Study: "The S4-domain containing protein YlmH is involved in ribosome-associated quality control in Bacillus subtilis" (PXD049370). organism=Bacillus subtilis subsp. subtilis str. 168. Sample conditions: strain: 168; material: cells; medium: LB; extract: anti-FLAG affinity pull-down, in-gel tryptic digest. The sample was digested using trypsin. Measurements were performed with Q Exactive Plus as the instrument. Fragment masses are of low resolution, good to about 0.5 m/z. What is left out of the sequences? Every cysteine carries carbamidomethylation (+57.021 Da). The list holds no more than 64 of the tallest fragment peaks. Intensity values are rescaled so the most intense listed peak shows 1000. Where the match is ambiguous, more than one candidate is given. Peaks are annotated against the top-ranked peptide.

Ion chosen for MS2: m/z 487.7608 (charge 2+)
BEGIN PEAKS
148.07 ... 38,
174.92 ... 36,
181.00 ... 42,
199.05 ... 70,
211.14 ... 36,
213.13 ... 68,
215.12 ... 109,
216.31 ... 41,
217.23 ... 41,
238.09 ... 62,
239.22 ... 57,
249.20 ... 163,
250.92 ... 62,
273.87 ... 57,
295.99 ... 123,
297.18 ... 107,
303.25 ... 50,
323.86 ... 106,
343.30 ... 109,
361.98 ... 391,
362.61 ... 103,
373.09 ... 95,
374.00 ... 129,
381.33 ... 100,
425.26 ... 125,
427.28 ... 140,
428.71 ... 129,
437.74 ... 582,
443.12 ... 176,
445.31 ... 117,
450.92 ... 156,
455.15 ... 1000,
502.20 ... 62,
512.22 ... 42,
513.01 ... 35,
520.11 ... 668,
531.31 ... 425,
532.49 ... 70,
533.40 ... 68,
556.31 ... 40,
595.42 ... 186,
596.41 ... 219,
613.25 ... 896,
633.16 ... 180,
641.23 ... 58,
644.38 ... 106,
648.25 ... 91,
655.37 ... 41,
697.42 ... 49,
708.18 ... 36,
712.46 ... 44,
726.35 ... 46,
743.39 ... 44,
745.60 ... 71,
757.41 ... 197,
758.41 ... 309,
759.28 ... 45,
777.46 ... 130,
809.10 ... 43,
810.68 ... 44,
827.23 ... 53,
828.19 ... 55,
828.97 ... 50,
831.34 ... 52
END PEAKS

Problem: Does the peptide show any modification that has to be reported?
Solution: No, nothing to report.

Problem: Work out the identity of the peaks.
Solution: b4 = 455.15, b6 = 613.25, y5 = 520.11, y3 = 361.98, y6 = 633.16, y2 = 249.20, b3-H2O = 323.86, y5-H2O = 502.20, b8 = 827.23, b7 = 726.35, y7-H2O = 743.39, b5 = 512.22, y1 = 148.07, b7-H2O = 708.18

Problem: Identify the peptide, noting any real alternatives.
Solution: VNQIGTLTE
Estimated confidence: 99%

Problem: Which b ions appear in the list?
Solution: b4, b5, b6, b7 and b8.

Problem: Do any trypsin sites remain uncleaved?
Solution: None.